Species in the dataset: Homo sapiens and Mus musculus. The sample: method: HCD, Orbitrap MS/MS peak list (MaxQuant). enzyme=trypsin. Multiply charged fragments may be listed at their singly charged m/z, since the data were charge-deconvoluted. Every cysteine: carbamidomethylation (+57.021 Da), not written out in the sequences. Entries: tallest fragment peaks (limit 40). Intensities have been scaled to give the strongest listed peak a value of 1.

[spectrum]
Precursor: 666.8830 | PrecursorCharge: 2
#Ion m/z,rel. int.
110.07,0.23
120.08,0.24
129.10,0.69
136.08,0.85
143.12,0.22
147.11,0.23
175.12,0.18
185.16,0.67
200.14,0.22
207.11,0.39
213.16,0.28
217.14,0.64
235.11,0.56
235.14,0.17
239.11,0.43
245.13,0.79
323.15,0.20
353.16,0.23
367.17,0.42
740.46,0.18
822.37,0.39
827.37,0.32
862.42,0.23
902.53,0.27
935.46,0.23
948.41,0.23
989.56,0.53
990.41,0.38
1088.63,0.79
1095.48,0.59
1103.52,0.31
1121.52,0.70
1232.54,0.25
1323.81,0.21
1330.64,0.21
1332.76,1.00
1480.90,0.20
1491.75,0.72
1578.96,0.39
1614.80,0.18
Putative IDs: {"MLVSGAGDIKLTK": "90%"}
Modifications: none; Formula: C58H105N15O18S; Theoretical neutral mass: 1331.7483 Da; Error: +2.4 ppm; Share of listed intensity explained: 31%; Cleavages seen: 4 of 12; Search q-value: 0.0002
Fragment matches:
  129.10 y1-H2O
  147.11 y1
  217.14 a2
  245.13 b2
  902.53 y9
  989.56 y10
  1088.63 y11
  1332.76 prec